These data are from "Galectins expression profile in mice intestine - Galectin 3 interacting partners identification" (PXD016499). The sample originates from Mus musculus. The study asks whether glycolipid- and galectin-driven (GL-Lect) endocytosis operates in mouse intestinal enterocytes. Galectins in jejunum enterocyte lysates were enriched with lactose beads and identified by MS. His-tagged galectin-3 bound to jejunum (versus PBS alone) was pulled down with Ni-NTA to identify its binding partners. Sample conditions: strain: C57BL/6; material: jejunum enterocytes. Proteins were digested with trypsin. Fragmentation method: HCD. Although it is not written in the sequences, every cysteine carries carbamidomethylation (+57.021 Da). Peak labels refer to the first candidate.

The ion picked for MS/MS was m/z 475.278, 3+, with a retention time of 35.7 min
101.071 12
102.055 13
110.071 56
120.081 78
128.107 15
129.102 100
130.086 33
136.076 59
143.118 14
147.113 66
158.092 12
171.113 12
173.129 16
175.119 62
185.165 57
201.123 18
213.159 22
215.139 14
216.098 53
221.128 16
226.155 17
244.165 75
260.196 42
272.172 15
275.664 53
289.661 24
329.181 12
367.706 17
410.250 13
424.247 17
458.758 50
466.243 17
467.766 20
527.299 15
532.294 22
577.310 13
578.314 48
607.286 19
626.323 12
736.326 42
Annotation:
- 110.071: H immonium
- 120.081: F immonium
- 129.102: y1-H2O
- 130.086: y1-NH3
- 143.118: int GI-CO
- 147.113: y1
- 171.113: int GI
- 173.129: int IS-CO
- 201.123: int IS
- 226.155: y2-H2O
- 244.165: y2
- 289.661: b5²⁺
- 367.706: b7²⁺
- 424.247: b8²⁺
- 458.758: b9-H2O²⁺
- 467.766: b9²⁺
- 532.294: b10-H2O²⁺
- 578.314: b5
Peptide call: LRNGHVGISFVPK (99%)
Modifications: none | Monoisotopic mass: 1422.8096 Da | Matched intensity: 54% | Bonds covered: 6 of 12 | Protein's organism: Mus musculus | Measured neutral mass: 1422.812 Da | Order taken from the database: L1-H5, V6-G7, F10-V11